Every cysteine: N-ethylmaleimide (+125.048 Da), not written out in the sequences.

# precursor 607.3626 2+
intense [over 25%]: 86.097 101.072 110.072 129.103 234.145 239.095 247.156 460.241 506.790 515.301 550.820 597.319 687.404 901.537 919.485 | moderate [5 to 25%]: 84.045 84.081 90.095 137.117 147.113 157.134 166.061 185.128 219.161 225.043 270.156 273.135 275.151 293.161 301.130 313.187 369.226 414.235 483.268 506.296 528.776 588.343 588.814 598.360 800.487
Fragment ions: 84.05 E-H2O immonium; 84.08 K-NH3 immonium; 86.10 L/I immonium; 101.07 Q immonium; 129.10 y1-H2O; 147.11 y1; 157.13 a2; 185.13 b2; 234.15 y2; 313.19 b3; 414.24 b4; 460.24 y4; 506.30 y9-H2O^2+; 506.79 y9-NH3^2+; 515.30 y9^2+; 550.82 y10^2+; 598.36 parent-H2O^2+; 687.40 y6; 800.49 y7; 901.54 y8
Proposed sequence: LAQTLVKPESK
Reliability: very high, 99%
Other possibilities: none found
Modifications: none | Chemical formula: C54H96N14O17 | Calculated monoisotopic mass: 1212.7078 Da | Mass error: +2.4 ppm | Cleavages seen: 8 of 10 | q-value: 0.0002 | Source protein: Protein nessun dorma (nesd, Q9VIP0) | Taxon: Drosophila melanogaster

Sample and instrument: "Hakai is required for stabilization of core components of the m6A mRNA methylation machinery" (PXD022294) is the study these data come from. The sample was taken from Drosophila melanogaster. Experimental condition: strain: S2R+; material: cells; silac mix: Hakai knockdown (heavy) vs lacZ control knockdown (light), forward. Enzymatic digestion was performed using trypsin. Instrument = Q Exactive Plus; fragmentation = HCD.